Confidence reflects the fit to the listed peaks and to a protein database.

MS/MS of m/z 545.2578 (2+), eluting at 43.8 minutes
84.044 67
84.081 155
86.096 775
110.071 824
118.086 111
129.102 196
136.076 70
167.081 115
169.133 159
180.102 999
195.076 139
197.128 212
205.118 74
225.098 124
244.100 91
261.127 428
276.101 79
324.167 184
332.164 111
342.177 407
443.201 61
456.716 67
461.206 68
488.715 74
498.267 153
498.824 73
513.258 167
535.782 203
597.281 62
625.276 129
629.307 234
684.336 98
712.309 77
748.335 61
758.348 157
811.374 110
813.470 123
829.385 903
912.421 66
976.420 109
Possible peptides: {"LM(+15.99)AEMGVHSV": "99%"}
Modifications: oxidation on M2; Theoretical neutral mass: 1088.4995 Da; Precursor error: +1.5 ppm; Share of listed intensity explained: 68%; Cleavages seen: 8 of 9; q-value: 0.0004; Precursor neutral mass: 1088.501 Da; Residues the ladder does not order: G6-V7
Ion assignments:
  84.044 imm(E-H2O)
  86.096 imm(L/I)
  110.071 imm(H)
  118.086 y1+
  197.128 b2-CH4SO+
  205.118 y2+
  225.098 int(HS)
  261.127 b2+
  324.167 y3-H2O+
  332.164 b3+
  342.177 y3+
  443.201 b8++
  456.716 y9-CH4SO++
  461.206 b4+
  488.715 y9++
  498.267 y5+
  513.258 precursor-CH4SO++
  629.307 y6+
  684.336 b7-CH4SO+
  748.335 b7+
  758.348 y7+
  811.374 y8-H2O+
  829.385 y8+
  912.421 y9-CH4SO+
  976.420 y9+

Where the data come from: Sample: Homo sapiens. Sample details: run type: fraction series; strain: SK-N-MC expressing HLA-A*02:01; material: cells; health: Ewing sarcoma; treatment: interferon gamma; dose: 100 IU/mL; time: 24 h; extract: HLA class I peptides (bb7.2 immunoprecipitation); fraction: 8. The samples were not digested with a protease. MS/MS on Orbitrap Fusion, fragmentation by HCD.